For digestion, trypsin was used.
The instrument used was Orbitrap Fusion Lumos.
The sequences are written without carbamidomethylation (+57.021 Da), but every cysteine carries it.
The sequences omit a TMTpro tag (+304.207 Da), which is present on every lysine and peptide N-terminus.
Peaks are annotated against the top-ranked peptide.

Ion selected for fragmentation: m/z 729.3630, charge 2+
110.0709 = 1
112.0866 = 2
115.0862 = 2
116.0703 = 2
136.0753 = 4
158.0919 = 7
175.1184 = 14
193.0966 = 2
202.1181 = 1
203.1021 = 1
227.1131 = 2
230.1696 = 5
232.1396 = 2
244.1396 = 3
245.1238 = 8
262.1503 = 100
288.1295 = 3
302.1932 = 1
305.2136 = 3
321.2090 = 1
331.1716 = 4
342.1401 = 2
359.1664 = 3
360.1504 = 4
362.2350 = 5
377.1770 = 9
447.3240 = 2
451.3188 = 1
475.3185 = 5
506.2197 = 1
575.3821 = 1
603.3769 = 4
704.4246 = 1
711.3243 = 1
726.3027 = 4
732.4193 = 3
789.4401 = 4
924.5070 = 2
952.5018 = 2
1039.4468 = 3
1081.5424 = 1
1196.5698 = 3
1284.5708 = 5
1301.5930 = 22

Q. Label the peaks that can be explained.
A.
mz,ion
175.1184,y1 +R
262.1503,y2 +S
377.1770,y3 +N(deam)
506.2197,y4 +E
726.3027,y6 +GY
362.2350,b1 +G
475.3185,b2 +L
603.3769,b3 +Q
732.4193,b4 +E
789.4401,b5 +G
952.5018,b6 +Y
1081.5424,b7 +E
1196.5698,b8 +N(deam)
158.0919,y1-NH3
244.1396,y2-H2O
245.1238,y2-NH3
359.1664,y3-H2O
360.1504,y3-NH3
447.3240,a2
575.3821,a3
704.4246,a4
924.5070,a6
112.0866,R-NH3 immonium
136.0753,Y immonium
305.2136,cleaved tag

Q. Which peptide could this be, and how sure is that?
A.
  GLQEGYEN(deam)SR: very strong

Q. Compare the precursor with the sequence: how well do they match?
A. The calculated m/z is 729.3632, so the error is -0.3 ppm.

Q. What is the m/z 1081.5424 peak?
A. The peak at m/z 1081.5424 belongs to b7, i.e. the first 7 residues (GLQEGYE), charge 1+.

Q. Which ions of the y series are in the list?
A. y1, y2, y3, y4 and y6.

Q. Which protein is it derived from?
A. (E3-independent) E2 ubiquitin-conjugating enzyme UBE2O (Ube2o, Q6ZPJ3), residues 1086 to 1095.